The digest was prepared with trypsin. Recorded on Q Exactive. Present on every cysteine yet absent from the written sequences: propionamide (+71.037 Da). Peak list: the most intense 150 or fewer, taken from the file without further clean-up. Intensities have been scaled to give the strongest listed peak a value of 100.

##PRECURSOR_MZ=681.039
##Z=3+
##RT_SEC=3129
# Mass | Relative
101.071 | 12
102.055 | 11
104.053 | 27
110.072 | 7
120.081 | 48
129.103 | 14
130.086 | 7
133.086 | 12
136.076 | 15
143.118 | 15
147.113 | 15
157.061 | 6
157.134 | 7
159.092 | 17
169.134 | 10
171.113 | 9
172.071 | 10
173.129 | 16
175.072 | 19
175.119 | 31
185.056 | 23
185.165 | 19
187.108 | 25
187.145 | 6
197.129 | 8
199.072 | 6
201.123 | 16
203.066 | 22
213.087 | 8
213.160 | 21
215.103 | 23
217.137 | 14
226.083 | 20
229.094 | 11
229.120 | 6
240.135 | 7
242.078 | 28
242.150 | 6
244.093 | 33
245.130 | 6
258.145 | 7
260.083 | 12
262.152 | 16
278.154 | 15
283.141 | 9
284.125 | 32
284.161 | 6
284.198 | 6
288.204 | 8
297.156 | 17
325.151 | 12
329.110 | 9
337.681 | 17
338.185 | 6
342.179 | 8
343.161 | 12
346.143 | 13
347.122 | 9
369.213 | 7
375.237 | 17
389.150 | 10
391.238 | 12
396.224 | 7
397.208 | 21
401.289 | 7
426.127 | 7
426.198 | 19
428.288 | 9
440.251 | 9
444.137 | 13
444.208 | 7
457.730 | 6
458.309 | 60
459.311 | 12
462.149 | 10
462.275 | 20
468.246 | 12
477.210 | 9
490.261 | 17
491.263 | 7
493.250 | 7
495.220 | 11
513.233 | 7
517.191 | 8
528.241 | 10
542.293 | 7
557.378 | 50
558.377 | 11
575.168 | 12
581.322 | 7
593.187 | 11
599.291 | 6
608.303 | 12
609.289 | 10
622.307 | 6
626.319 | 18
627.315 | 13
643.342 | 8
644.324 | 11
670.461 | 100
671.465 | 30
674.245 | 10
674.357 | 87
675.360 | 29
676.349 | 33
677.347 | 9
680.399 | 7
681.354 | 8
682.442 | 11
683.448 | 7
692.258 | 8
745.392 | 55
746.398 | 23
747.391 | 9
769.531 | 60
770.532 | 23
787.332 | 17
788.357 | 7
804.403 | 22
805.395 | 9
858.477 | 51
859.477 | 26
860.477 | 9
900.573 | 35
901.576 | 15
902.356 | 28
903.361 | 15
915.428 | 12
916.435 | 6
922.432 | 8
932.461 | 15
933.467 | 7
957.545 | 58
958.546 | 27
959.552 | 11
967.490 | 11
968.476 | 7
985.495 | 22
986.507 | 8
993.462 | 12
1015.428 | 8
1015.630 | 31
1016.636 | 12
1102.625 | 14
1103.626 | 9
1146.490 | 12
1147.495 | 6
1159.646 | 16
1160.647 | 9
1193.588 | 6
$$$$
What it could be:
* ENVTSIIGNGVVLAPDALMK | 0.99
Molecular formula: C89H153N23O29S
Calculated mass: 2040.0925 Da
Explained intensity: 32%
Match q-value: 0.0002
Marked peaks:
102.06,a1
104.05,immonium M
129.10,y1-H2O
130.09,y1-NH3
147.11,y1
226.08,b2-H2O
229.09,internal GNG
244.09,b2
278.15,y2
284.13,internal APD
284.20,internal IIG
325.15,b3-H2O
337.68,y6^2
338.19,y6^2 isotope
342.18,internal IGNG
343.16,b3
391.24,y3
397.21,internal LAPD
426.20,b4-H2O
444.21,b4
462.28,y4
513.23,b5-H2O
626.32,b6-H2O
644.32,b6
674.36,y6
675.36,y6 isotope
745.39,y7
746.40,y7 isotope
858.48,y8
859.48,y8 isotope
860.48,y8 2nd isotope
957.55,y9
958.55,y9 isotope
959.55,y9 2nd isotope
967.49,b10-H2O
968.48,b10-NH3
985.50,b10